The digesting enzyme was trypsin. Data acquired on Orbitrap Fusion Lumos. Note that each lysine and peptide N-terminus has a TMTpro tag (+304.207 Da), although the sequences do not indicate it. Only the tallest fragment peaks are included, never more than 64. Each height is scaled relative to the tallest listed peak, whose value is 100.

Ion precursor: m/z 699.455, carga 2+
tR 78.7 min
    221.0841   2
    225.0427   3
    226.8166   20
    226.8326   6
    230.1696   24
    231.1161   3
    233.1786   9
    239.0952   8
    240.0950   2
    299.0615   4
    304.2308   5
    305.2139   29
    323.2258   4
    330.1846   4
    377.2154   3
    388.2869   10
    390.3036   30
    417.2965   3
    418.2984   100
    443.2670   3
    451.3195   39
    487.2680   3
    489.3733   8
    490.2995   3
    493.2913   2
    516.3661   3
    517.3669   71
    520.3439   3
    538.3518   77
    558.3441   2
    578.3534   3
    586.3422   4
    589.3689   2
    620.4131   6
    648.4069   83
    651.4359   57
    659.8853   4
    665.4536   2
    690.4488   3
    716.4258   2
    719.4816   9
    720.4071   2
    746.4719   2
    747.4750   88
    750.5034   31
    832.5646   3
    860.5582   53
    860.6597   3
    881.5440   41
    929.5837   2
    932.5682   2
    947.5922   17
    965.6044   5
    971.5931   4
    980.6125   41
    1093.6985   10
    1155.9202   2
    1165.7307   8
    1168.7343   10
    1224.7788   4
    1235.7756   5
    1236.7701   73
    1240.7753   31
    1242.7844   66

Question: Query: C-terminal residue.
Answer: K = lysine.

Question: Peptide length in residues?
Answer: Length: 7 residues.

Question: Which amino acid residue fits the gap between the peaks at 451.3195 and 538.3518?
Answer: The spacing comes out at 87.0323. That corresponds to serine (S), residue mass 87.0320.

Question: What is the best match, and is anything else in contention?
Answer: LVMVISK, confident, 99%

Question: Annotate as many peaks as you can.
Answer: b1 at 418.2984, b4 at 747.4750, b3 at 648.4069, y2 at 538.3518, b2 at 517.3669, y3 at 651.4359, b5 at 860.5582, y6 at 980.6125, y5 at 881.5440, y1 at 451.3195, y4 at 750.5034, a1 at 390.3036, whole tag at 305.2139, b6 at 947.5922, a4 at 719.4816, a2 at 489.3733, a3 at 620.4131, internal VMV at 330.1846, internal VMVI at 443.2670, precursor-H2O^2 at 690.4488, internal VM at 231.1161, y2-H2O at 520.3439, a5 at 832.5646, b6-H2O at 929.5837

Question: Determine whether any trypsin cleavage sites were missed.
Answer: Zero missed sites.